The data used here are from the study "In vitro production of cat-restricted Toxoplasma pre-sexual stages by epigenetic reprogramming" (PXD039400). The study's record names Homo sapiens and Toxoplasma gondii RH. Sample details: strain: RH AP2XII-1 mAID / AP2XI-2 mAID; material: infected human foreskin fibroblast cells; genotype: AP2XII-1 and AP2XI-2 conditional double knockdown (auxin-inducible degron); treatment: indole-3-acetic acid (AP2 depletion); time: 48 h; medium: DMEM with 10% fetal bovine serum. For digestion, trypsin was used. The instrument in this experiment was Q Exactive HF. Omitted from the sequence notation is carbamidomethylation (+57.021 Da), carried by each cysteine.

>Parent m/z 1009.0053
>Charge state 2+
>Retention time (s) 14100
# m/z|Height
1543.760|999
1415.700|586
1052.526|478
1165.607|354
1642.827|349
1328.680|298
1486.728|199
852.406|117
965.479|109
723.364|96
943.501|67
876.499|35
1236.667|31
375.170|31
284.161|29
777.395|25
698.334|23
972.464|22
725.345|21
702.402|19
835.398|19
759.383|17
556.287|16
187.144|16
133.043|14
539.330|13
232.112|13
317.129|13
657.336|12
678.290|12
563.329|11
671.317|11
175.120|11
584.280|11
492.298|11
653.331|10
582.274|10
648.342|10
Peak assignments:
175.120: y1 +R
492.298: y4 +GFL
563.329: y5 +A
723.364: y6 +C
1328.680: y11
1415.700: y12 +S
1486.728: y13 +A
1543.760: y14 +G
1642.827: y15 +V
375.170: b3 +TLC
852.406: b8
965.479: b9 +I
1052.526: b10 +S
1165.607: b11 +L
584.280: b6-H2O
671.317: b7-H2O
187.144: a2
317.129: internal CVG
133.043: imm(C(cam))
Candidates, best first: {"TLCVGASYISLECAGFLR": "secure"}
Formula: C88H141N23O27S2
Calculated mass: 2015.9809 Da
Precursor error: +7.5 ppm
Explained intensity: 90%
Backbone bonds with an ion: 13 of 17
From protein: Thioredoxin reductase (BN1205_093780, B6KA42)
Position in protein: 341-358
Measured neutral mass: 2015.996 Da
Order taken from the database: T1-C3, G15-L17